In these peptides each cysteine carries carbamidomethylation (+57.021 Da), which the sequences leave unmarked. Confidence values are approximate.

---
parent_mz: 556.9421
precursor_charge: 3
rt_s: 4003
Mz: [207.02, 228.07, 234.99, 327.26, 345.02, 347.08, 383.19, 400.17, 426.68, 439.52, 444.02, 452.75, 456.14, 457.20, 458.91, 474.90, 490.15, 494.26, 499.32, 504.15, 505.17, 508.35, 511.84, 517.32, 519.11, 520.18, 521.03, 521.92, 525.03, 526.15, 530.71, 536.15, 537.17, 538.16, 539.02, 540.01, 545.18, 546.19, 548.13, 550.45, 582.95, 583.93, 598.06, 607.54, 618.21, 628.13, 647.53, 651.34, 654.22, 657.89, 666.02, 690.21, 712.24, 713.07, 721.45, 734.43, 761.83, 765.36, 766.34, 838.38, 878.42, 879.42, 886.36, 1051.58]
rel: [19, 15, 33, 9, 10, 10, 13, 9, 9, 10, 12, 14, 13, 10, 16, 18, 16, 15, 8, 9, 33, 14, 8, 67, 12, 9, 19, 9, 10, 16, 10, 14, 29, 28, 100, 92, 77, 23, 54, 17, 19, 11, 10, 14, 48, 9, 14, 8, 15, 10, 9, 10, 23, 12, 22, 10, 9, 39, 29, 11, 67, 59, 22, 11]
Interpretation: NLEVPTYSFLEDNK
Confidence: 0.99
PTMs: none
Molecular formula: C75H113N17O26
Precursor mass error: +0.1 ppm
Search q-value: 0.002
Precursor neutral mass: 1667.804 Da
Order not shown by the fragments: N1-L2, E3-V4, P5-T6, D12-N13
Assignments: 505.17 -> y4 | 618.21 -> y5 | 765.36 -> y6 | 426.68 -> y7 2+ | 508.35 -> y8 2+ | 607.54 -> y10 2+ | 721.45 -> y12 2+ | 228.07 -> b2 | 456.14 -> b4 | 654.22 -> b6 | 452.75 -> b8 2+ | 1051.58 -> b9 | 526.15 -> b9 2+ | 582.95 -> b10 2+ | 647.53 -> b11 2+ | 761.83 -> b13 2+ | 517.32 -> b9-H2O 2+

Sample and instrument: Cleaved with trypsin. The peptide ions were fragmented by CID. The fragment scans are low resolution (about ±0.5 m/z).